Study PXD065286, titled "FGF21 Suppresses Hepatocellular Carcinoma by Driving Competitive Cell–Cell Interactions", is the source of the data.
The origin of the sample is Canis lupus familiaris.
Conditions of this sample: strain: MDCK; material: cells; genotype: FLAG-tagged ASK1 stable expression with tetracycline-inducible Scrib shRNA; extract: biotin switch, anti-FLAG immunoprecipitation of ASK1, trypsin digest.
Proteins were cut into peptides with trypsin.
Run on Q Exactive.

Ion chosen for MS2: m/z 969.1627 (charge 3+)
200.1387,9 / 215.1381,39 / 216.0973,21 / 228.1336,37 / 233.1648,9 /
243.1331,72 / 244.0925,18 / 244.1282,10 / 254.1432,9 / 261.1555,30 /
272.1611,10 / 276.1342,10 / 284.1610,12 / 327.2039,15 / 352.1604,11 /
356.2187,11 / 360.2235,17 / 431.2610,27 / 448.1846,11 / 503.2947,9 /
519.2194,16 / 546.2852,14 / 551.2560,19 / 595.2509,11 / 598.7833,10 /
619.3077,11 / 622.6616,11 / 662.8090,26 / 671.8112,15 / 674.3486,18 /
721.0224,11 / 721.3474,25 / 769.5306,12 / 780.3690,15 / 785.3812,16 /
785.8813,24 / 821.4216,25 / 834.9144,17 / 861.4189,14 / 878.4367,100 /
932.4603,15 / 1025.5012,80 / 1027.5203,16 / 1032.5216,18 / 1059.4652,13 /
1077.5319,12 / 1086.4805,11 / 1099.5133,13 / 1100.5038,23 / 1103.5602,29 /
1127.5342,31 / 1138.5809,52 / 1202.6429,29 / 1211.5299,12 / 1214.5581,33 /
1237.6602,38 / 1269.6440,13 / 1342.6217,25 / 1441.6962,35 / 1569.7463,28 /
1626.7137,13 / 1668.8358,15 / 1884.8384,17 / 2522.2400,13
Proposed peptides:
1. LELDFDSHGISQVQVVLFGFQDAVNK | 99%
Elemental formula: C132H201N33O41
Calculated mass: 2904.4658 Da
Explained intensity: 71%
Bond coverage: 17 of 25
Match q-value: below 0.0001
Species: Canis lupus
Peak identities: 200.1387 -> QV-CO internal; 215.1381 -> a2; 216.0973 -> SQ internal; 228.1336 -> QV internal; 243.1331 -> b2; 244.0925 -> QD internal; 244.1282 -> y2-NH3; 261.1555 -> y2; 276.1342 -> FQ internal; 327.2039 -> VQV internal; 356.2187 -> b3; 360.2235 -> y3; 431.2610 -> y4; 448.1846 -> GFQD internal; 546.2852 -> y5; 598.7833 -> b11-H2O++; 662.8090 -> b12-H2O++; 671.8112 -> b12++; 674.3486 -> y6; 721.3474 -> b13++; 785.3812 -> b14++; 785.8813 -> b14++ iso1; 821.4216 -> y7; 834.9144 -> b15++; 861.4189 -> y8-NH3; 878.4367 -> y8; 932.4603 -> b17-NH3++; 1025.5012 -> y9; 1127.5342 -> b10; 1138.5809 -> y10; 1214.5581 -> b11; 1237.6602 -> y11; 1342.6217 -> b12; 1441.6962 -> b13; 1569.7463 -> b14; 1668.8358 -> b15